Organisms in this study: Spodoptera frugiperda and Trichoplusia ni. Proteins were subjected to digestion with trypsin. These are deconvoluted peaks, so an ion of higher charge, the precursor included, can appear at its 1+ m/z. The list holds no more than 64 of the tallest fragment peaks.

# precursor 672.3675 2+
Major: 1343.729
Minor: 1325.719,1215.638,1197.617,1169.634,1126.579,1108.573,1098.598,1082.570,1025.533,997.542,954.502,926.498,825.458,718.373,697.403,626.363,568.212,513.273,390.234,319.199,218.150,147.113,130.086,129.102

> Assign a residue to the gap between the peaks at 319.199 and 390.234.
Observed difference: 71.035. Matching residue: alanine (A). Residue mass: 71.037.

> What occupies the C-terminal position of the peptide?
K = lysine.

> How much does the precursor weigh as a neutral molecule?
1342.720 Da, i.e. (m/z − 1.00728) × 2.

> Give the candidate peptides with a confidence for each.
{"VREQLAQEATAK": "99%"}

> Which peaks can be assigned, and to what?
129.102: y1-H2O, 130.086: y1-NH3, 147.113: y1, 218.150: y2, 319.199: y3, 390.234: y4, 513.273: b4, 626.363: b5, 697.403: b6, 718.373: y7, 825.458: b7, 954.502: b8, 997.542: a9, 1025.533: b9, 1098.598: a10, 1108.573: b10-H2O, 1126.579: b10, 1169.634: a11, 1197.617: b11, 1343.729: p